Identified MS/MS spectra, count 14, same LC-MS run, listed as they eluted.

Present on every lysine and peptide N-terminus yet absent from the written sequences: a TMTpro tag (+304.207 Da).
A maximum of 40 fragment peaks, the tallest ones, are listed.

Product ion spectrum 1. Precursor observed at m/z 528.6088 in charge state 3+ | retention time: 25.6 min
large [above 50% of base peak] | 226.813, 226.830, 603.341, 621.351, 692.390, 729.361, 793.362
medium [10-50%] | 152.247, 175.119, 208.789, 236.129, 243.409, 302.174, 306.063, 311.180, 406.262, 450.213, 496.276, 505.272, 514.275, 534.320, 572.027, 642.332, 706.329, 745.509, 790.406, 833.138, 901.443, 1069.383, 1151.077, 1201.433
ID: TQSAVSQQM(+15.99)QR
ID confidence: 0.99
PTMs: oxidation on M9; Explained intensity: 50%; Backbone bonds with an ion: 8 of 10; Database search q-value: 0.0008
Labelled peaks: 175.119 (y1); 406.262 (b1); 450.213 (y3); 514.275 (y4-CH4SO); 534.320 (b2); 603.341 (b3-H2O); 621.351 (b3); 642.332 (y5-CH4SO); 692.390 (b4); 706.329 (y5); 729.361 (y6-CH4SO); 793.362 (y6)

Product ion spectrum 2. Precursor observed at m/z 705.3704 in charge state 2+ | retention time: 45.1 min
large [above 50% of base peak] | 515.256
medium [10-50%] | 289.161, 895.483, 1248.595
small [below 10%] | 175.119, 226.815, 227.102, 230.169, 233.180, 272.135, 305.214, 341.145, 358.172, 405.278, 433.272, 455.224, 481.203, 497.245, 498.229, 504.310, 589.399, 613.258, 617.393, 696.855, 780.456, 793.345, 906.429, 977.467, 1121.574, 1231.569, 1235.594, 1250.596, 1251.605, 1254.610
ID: QAIYDPENR
ID confidence: 0.99
PTMs: only the fixed ones; Explained intensity: 82%; Backbone bonds with an ion: 7 of 8; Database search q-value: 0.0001
Labelled peaks: 175.119 (y1); 227.102 (internal PE); 272.135 (y2-NH3); 289.161 (y2); 305.214 (cleaved tag); 341.145 (internal PEN); 405.278 (a1); 433.272 (b1); 497.245 (y4-H2O); 498.229 (y4-NH3); 504.310 (b2); 515.256 (y4); 589.399 (a3); 613.258 (y5-NH3); 617.393 (b3); 696.855 (p-NH3++); 780.456 (b4); 793.345 (y6); 895.483 (b5); 906.429 (y7); 977.467 (y8); 1121.574 (b7)

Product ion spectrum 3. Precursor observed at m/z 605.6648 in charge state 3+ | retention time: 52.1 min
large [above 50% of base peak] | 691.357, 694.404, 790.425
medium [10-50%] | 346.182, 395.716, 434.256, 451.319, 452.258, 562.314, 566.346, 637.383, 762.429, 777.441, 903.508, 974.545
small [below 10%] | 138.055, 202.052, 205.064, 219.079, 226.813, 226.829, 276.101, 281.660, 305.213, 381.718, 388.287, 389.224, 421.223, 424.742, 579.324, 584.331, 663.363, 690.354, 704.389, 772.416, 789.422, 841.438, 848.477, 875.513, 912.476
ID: EQEVLAM(+15.99)GADK
ID confidence: 0.99
PTMs: oxidation on M7; Explained intensity: 84%; Backbone bonds with an ion: 10 of 10; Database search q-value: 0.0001
Labelled peaks: 205.064 (internal M(+15.99)G); 219.079 (internal AM(+15.99)); 276.101 (internal AM(+15.99)G); 305.213 (cleaved tag); 389.224 (y5-CH4SO++); 421.223 (y5++); 434.256 (b1); 451.319 (y1); 562.314 (b2); 566.346 (y2); 584.331 (p-CH4SO+++); 637.383 (y3); 663.363 (a3); 691.357 (b3); 694.404 (y4); 762.429 (a4); 772.416 (b4-H2O); 777.441 (y5-CH4SO); 790.425 (b4); 841.438 (y5); 848.477 (y6-CH4SO); 875.513 (a5); 903.508 (b5); 912.476 (y6); 974.545 (b6)

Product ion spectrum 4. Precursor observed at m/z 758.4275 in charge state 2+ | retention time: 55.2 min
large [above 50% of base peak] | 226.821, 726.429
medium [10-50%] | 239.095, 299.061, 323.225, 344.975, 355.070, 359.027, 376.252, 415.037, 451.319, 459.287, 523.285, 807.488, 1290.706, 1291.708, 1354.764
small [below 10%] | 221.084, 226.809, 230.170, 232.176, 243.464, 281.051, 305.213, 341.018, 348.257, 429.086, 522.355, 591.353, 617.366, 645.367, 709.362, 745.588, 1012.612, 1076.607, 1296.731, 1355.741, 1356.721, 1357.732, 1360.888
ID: AM(+15.99)WPSTAK
ID confidence: 0.99
PTMs: oxidation on M2; Explained intensity: 35%; Backbone bonds with an ion: 5 of 7; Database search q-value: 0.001
Labelled peaks: 305.213 (cleaved tag); 348.257 (a1); 376.252 (b1); 451.319 (y1); 459.287 (b2-CH4SO); 522.355 (y2); 523.285 (b2); 645.367 (b3-CH4SO); 709.362 (b3); 726.429 (p-CH4SO++); 807.488 (y5); 1076.607 (y7-CH4SO)

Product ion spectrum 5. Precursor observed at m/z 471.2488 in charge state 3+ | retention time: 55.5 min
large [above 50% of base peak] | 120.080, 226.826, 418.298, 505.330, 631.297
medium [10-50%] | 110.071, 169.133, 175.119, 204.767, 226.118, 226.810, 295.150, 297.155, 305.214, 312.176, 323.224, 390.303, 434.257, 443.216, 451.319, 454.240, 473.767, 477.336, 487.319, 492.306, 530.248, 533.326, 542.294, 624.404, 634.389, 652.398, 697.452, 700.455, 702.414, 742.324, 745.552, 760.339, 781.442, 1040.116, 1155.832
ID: LSFETSMHR
ID confidence: 0.99
PTMs: only the fixed ones; Explained intensity: 60%; Backbone bonds with an ion: 8 of 8; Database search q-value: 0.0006
Labelled peaks: 110.071 (Imm-H); 120.080 (Imm-F); 175.119 (y1); 295.150 (y2-NH3); 305.214 (cleaved tag); 312.176 (y2); 390.303 (a1); 418.298 (b1); 443.216 (y3); 477.336 (a2); 487.319 (b2-H2O); 505.330 (b2); 530.248 (y4); 624.404 (a3); 631.297 (y5); 634.389 (b3-H2O); 652.398 (b3); 742.324 (y6-H2O); 760.339 (y6); 781.442 (b4)

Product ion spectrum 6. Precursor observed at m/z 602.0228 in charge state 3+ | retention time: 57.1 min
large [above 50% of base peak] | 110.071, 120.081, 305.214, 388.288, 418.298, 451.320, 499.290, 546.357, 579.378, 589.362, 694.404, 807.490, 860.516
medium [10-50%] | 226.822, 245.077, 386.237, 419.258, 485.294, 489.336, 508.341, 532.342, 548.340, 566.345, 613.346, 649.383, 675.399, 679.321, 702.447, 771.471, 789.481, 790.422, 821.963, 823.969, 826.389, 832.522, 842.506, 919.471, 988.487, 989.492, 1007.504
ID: NIGISAHIDAGK
ID confidence: 0.99
PTMs: only the fixed ones; Explained intensity: 56%; Backbone bonds with an ion: 11 of 11; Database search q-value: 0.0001
Labelled peaks: 110.071 (Imm-H); 305.214 (cleaved tag); 419.258 (b1); 451.320 (y1); 499.290 (b7++); 508.341 (y2); 532.342 (b2); 579.378 (y3); 589.362 (b3); 613.346 (b9++); 694.404 (y4); 702.447 (b4); 771.471 (b5-H2O); 789.481 (b5); 807.490 (y5); 832.522 (a6); 842.506 (b6-H2O); 860.516 (b6)

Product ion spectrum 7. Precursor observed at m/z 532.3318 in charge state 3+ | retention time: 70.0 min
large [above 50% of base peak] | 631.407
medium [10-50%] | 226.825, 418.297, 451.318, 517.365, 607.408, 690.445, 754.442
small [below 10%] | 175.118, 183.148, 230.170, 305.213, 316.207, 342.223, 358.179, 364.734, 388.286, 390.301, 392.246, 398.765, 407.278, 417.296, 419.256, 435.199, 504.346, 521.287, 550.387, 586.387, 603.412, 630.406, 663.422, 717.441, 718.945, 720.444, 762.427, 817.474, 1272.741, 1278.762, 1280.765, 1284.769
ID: IVNPIM(+15.99)GVK
ID confidence: 0.99
PTMs: oxidation on M6; Explained intensity: 64%; Backbone bonds with an ion: 7 of 8; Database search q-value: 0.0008
Labelled peaks: 305.213 (cleaved tag); 358.179 (internal PIM(+15.99)); 390.301 (a1); 418.297 (b1); 451.318 (y1); 517.365 (b2); 550.387 (y2); 603.412 (a3); 607.408 (y3); 631.407 (b3); 690.445 (y4-CH4SO); 754.442 (y4)

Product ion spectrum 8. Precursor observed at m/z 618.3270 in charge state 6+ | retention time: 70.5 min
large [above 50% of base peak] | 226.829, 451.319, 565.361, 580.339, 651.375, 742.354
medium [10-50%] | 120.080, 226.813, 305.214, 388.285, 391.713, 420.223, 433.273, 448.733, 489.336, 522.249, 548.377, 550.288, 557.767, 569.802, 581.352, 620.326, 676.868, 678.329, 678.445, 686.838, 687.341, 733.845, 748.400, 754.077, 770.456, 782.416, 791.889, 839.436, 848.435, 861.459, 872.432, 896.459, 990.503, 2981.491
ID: GAFAMGGM(+15.99)AAFIPSKDEEHNNQVLNK
ID confidence: 0.90
PTMs: oxidation on M8; Explained intensity: 48%; Backbone bonds with an ion: 10 of 25; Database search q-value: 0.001
Labelled peaks: 120.080 (Imm-F); 305.214 (cleaved tag); 433.273 (b2); 451.319 (y1); 565.361 (y2); 580.339 (b3); 651.375 (b4); 678.445 (y3); 754.077 (y14+++); 782.416 (b5); 839.436 (b6); 861.459 (internal PSKDE); 896.459 (b7); 990.503 (internal PSKDEE)

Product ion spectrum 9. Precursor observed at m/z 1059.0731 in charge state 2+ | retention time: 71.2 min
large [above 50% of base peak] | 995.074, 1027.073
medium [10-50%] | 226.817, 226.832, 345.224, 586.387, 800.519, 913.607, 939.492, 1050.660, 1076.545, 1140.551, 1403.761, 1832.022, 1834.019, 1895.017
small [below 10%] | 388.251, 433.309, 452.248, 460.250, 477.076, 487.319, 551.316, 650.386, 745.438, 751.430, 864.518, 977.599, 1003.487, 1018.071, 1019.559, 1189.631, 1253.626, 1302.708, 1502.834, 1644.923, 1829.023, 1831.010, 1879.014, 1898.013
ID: M(+15.99)VVTLIHPIAM(+15.99)DDGLR
ID confidence: 0.99
PTMs: oxidation on M1 and oxidation on M11; Explained intensity: 57%; Backbone bonds with an ion: 9 of 15; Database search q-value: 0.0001
Labelled peaks: 345.224 (y3); 452.248 (b1); 460.250 (y4); 487.319 (b2-CH4SO); 551.316 (b2); 586.387 (b3-CH4SO); 650.386 (b3); 751.430 (b4); 800.519 (b5-CH4SO); 864.518 (b5); 913.607 (b6-CH4SO); 939.492 (y9-CH4SO); 977.599 (b6); 1003.487 (y9); 1027.073 (p-CH4SO++); 1050.660 (b7-CH4SO); 1076.545 (y10-CH4SO); 1140.551 (y10); 1189.631 (y11-CH4SO); 1253.626 (y11); 1302.708 (y12-CH4SO); 1403.761 (y13-CH4SO); 1502.834 (y14-CH4SO); 1879.014 (b15-CH4SO)

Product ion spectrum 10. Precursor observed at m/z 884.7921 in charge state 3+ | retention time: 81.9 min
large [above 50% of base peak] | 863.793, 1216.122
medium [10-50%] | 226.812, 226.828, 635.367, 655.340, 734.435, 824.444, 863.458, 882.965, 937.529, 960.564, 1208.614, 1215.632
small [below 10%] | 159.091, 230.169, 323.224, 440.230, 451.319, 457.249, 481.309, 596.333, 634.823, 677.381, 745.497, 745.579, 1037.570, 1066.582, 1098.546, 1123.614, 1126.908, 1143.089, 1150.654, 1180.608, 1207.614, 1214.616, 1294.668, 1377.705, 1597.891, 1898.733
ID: GFSIDLWAM(+15.99)PVQRPYNPNAR
ID confidence: 0.90
PTMs: oxidation on M9; Explained intensity: 41%; Backbone bonds with an ion: 6 of 19; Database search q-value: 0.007
Labelled peaks: 159.091 (Imm-W); 440.230 (y4-NH3); 457.249 (y4); 481.309 (a2); 596.333 (b3); 824.444 (b5); 863.458 (p-CH4SO+++); 863.793 (p-CH4SO+++ isotope); 937.529 (b6); 1098.546 (b16++); 1123.614 (b7); 1214.616 (y10); 1294.668 (y11-NH3)

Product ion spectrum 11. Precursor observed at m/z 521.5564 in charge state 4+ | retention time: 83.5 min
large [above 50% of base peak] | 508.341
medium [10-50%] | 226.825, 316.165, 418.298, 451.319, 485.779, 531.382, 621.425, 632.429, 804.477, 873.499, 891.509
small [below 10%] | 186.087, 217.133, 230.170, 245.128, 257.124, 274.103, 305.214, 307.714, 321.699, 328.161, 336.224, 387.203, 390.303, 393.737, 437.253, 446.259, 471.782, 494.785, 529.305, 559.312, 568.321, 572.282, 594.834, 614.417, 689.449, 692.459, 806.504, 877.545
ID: LLTGDSPFAANALGK
ID confidence: 0.99
PTMs: only the fixed ones; Explained intensity: 80%; Backbone bonds with an ion: 12 of 14; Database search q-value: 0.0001
Labelled peaks: 186.087 (internal AN); 217.133 (internal PF-CO); 245.128 (internal PF); 257.124 (internal AAN); 274.103 (internal TGD); 305.214 (cleaved tag); 316.165 (internal PFA); 328.161 (internal AANA); 387.203 (internal PFAA); 390.303 (a1); 418.298 (b1); 451.319 (y1); 508.341 (y2); 531.382 (b2); 572.282 (internal PFAANA); 614.417 (b3-H2O); 621.425 (y3); 632.429 (b3); 689.449 (b4); 692.459 (y4); 804.477 (b5); 806.504 (y5); 873.499 (b6-H2O); 877.545 (y6); 891.509 (b6)

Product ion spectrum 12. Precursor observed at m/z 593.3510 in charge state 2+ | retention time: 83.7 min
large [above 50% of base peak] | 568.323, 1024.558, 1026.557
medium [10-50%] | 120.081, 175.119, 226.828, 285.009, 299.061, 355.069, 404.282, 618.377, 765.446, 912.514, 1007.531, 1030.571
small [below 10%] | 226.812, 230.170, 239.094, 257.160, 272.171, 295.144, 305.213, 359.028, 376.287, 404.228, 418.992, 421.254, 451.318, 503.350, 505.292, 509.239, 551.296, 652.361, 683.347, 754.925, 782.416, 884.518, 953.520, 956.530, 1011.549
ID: VVDFFVR
ID confidence: 0.99
PTMs: only the fixed ones; Explained intensity: 50%; Backbone bonds with an ion: 6 of 6; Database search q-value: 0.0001
Labelled peaks: 120.081 (Imm-F); 175.119 (y1); 257.160 (y2-NH3); 295.144 (internal FF); 305.213 (cleaved tag); 376.287 (a1); 404.228 (y3-NH3); 404.282 (b1); 421.254 (y3); 503.350 (b2); 509.239 (internal VDFF); 551.296 (y4-NH3); 568.323 (y4); 618.377 (b3); 683.347 (y5); 765.446 (b4); 782.416 (y6); 884.518 (a5); 912.514 (b5)

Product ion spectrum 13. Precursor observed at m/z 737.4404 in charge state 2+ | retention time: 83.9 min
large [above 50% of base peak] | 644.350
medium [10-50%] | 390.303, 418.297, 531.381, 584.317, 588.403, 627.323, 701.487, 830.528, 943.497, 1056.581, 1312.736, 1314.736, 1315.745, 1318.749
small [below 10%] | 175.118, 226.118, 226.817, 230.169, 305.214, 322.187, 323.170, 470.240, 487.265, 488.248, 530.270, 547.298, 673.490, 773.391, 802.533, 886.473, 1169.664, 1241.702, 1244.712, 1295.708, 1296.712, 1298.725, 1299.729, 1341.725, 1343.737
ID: LLGLEPPQFR
ID confidence: 0.99
PTMs: only the fixed ones; Explained intensity: 61%; Backbone bonds with an ion: 8 of 9; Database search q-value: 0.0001
Labelled peaks: 175.118 (y1); 226.118 (internal PQ); 305.214 (cleaved tag); 322.187 (y2); 323.170 (internal PPQ); 390.303 (a1); 418.297 (b1); 470.240 (internal PPQF); 530.270 (y4-NH3); 531.381 (b2); 547.298 (y4); 588.403 (b3); 627.323 (y5-NH3); 644.350 (y5); 673.490 (a4); 701.487 (b4); 773.391 (y6); 802.533 (a5); 830.528 (b5); 886.473 (y7); 943.497 (y8); 1056.581 (y9)

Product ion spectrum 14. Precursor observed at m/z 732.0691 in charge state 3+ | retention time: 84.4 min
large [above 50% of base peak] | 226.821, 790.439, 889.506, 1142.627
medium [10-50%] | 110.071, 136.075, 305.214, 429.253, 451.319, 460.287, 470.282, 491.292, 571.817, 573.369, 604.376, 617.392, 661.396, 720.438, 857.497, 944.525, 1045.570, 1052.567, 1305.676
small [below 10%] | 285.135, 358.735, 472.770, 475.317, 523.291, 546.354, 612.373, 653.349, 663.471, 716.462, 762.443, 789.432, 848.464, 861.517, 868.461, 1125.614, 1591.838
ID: WIGEVYPTSHFLTIAR
ID confidence: 0.99
PTMs: only the fixed ones; Explained intensity: 72%; Backbone bonds with an ion: 12 of 15; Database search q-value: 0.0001
Labelled peaks: 110.071 (Imm-H); 136.075 (Imm-Y); 285.135 (internal HF); 305.214 (cleaved tag); 429.253 (y7++); 460.287 (y4); 472.770 (y8++); 491.292 (b1); 523.291 (y9++); 571.817 (y10++); 573.369 (y5); 604.376 (b2); 653.349 (y11++); 661.396 (b3); 720.438 (y6); 762.443 (a4); 790.439 (b4); 857.497 (y7); 861.517 (a5); 889.506 (b5); 944.525 (y8); 1045.570 (y9); 1052.567 (b6); 1142.627 (y10)

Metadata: Protease used: trypsin. Instrument for these spectra: Orbitrap Fusion Lumos.